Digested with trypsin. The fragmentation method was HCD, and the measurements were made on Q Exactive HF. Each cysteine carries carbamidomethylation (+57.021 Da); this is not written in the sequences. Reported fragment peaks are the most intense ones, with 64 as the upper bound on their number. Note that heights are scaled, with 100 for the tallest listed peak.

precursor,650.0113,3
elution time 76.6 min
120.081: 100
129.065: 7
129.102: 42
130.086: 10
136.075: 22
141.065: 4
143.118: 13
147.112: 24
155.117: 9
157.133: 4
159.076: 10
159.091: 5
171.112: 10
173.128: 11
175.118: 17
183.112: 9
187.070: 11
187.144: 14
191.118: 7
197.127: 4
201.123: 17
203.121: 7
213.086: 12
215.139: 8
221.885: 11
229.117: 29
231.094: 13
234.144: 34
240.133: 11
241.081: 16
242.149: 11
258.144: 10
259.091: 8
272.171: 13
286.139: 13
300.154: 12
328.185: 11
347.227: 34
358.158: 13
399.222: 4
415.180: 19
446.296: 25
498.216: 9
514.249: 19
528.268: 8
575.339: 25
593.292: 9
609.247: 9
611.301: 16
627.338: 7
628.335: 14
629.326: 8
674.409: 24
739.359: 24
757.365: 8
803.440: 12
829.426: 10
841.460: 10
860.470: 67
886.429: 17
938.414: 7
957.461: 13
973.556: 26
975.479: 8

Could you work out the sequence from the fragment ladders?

Precursor (3+) at m/z 650.0113: neutral mass 1947.012 Da.

y fragments, read from the C-terminus, starting with one water and one proton (19.018):
y1 147.112: +128.094 = K
y2 234.144: +87.032 = S
y3 347.227: +113.083 = L/I
y4 446.296: +99.069 = V
y5 575.339: +129.043 = E
y6 674.409: +99.070 = V
y7 803.440: +129.031 = E
y8 860.470: +57.030 = G
y9 973.556: +113.086 = L/I
From the last y ion up to MH+: 974.46 = a stretch of undetermined residues

b ladder as read from the N-terminus, with a proton (1.007) as the base:
b2 259.091: +258.084 = a mass that would fit E + E
b? 757.365: +498.274 = a stretch of undetermined residues
b? 975.479: +218.114 = a gap that could be A + F

What the steps support is [258.084 Da][498.274 Da][218.114 Da]LGEVEVLSK; they leave the rest open. Leu and Ile weigh the same, so both are written L.

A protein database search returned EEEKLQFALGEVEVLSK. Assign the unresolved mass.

258.084 Da is EE, whose residues add up to 258.085.
498.274 Da is EKLQ, whose residues add up to 498.280.
218.114 Da is FA, whose residues add up to 218.106.
Peptide mass: 1947.020 Da (calculated).

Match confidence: 0.99
Annotation: 120.081 (imm F), 129.102 (y(1)-H2O), 130.086 (y(1)-NH3), 143.118 (internal-LG-CO), 147.112 (y(1)), 159.076 (internal-GE-CO), 171.112 (internal-LG), 173.128 (internal-LS-CO), 183.112 (internal-LS-H2O), 187.070 (internal-GE), 201.123 (internal-LS), 215.139 (y(4)-NH3++), 229.117 (internal-EV), 231.094 (a(2)), 234.144 (y(2)), 240.133 (internal-EK-H2O), 241.081 (b(2)-H2O), 242.149 (internal-LQ), 258.144 (internal-EK), 259.091 (b(2)), 286.139 (internal-GEV), 300.154 (internal-LGE), 328.185 (internal-VEV), 347.227 (y(3)), 358.158 (internal-EVE), 399.222 (internal-LGEV), 415.180 (internal-GEVE), 446.296 (y(4)), 498.216 (b(4)-H2O), 575.339 (y(5)), 611.301 (b(5)-H2O), 674.409 (y(6)), 739.359 (b(6)-H2O), 757.365 (b(6)), 803.440 (y(7)), 860.470 (y(8)), 886.429 (b(7)-H2O), 957.461 (b(8)-H2O), 973.556 (y(9)), 975.479 (b(8))